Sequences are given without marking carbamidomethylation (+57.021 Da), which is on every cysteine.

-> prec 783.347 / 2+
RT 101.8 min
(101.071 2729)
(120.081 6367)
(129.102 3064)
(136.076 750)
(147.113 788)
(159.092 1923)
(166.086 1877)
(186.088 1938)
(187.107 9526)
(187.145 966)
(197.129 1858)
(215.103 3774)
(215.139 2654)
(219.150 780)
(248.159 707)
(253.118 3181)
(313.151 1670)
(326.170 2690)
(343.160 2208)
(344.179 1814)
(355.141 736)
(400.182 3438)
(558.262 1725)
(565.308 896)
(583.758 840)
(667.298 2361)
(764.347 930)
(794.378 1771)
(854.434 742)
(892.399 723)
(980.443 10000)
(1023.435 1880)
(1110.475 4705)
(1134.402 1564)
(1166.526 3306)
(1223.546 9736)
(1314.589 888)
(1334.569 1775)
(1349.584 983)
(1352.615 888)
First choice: DVQGWGENDRGVSF
Estimated confidence: 90%
Calculated monoisotopic mass: 1564.6906 Da; Share of listed intensity explained: 66%; Bonds covered: 8 of 13; Order taken from the database: D1-V2, G6-E7, N8-D9, R10-V12
Marked peaks: 101.071 = imm(Q); 120.081 = imm(F); 159.092 = imm(W); 166.086 = y_1; 186.088 = int. QG; 187.107 = a_2; 215.103 = b_2; 253.118 = y_2; 343.160 = b_3; 400.182 = b_4; 565.308 = y_5; 667.298 = y_12-H2O(2+); 794.378 = y_7; 980.443 = y_9; 1166.526 = y_10; 1223.546 = y_11; 1334.569 = y_12-NH3

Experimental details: The sample derives from Homo sapiens. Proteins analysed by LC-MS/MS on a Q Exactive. Conditions of this sample: method: Q Exactive, LC-MS/MS. Tandem mass spectra were obtained by HCD.